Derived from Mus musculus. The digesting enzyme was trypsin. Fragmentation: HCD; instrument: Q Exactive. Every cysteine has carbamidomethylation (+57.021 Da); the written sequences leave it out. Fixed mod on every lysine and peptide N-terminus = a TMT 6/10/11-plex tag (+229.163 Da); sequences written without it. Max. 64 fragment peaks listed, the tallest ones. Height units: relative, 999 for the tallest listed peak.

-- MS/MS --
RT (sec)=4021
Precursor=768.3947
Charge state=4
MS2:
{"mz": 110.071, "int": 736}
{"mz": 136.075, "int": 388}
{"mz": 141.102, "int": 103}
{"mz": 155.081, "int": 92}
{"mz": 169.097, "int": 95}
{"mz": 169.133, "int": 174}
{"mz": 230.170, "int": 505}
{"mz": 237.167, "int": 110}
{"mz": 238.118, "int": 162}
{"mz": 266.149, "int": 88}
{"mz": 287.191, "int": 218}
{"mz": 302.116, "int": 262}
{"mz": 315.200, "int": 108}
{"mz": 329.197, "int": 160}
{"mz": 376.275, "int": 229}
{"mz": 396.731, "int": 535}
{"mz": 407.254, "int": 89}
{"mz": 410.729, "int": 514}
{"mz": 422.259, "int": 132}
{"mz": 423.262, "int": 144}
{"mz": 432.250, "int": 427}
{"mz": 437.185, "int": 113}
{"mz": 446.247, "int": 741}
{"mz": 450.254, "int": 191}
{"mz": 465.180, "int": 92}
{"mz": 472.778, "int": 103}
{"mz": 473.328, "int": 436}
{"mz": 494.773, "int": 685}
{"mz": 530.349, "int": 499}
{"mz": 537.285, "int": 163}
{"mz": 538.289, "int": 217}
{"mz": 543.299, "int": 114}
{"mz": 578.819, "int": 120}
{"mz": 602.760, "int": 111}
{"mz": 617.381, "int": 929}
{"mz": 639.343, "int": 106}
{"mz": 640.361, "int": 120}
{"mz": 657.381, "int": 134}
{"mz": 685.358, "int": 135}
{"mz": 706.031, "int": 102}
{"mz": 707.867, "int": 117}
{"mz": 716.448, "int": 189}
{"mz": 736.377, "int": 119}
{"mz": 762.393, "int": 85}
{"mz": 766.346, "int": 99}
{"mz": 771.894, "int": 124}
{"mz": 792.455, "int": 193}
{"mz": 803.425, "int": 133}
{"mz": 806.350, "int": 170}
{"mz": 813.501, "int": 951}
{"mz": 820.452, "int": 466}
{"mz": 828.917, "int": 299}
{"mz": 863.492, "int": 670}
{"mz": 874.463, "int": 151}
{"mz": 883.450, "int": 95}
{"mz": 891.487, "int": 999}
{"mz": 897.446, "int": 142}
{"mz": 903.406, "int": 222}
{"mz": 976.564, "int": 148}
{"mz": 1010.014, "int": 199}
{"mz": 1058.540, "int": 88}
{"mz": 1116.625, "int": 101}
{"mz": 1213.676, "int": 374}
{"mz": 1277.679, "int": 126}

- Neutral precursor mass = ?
  Neutral mass: 3069.550 Da; formula: (m/z − 1.00728) × 4.

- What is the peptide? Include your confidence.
  #1 REAAYAPPASGNQNHPGM[+15.9949]YPVSGPK 98%

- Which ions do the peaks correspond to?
  110.07,imm(H)
136.08,imm(Y)
141.10,internal AP-CO
155.08,internal PG
169.10,internal AP
230.17,cleaved tag
237.17,y2 2+
266.15,internal APP
302.12,internal PGM[+15.9949]
329.20,b4 2+
376.28,y1
407.25,y6 2+
410.73,b5 2+
446.25,b6 2+
465.18,internal PGM[+15.9949]Y
473.33,y2
494.77,b7 2+
530.35,y3
543.30,b8 2+
578.82,b9 2+
617.38,y4
639.34,y10 2+
640.36,b4-NH3
657.38,b4
707.87,b12 2+
716.45,y5
771.89,b13 2+
792.46,a5
803.43,b5-NH3
813.50,y6
820.45,b5
828.92,b14 2+
863.49,a6
874.46,b6-NH3
891.49,b6
897.45,b15 2+
976.56,y7
1116.63,y9-CH4SO
1213.68,y10-CH4SO
1277.68,y10

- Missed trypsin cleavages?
  1 left uncut: after R1.

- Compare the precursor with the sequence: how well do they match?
  The deviation from the calculated m/z of 768.3947 is 0.0 ppm.

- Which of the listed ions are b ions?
  b4, b5, b6, b7, b8, b9, b12, b13, b14 and b15.

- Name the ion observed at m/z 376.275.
  m/z 376.275 is due to y1, that is, the last residue (K), charge 1+.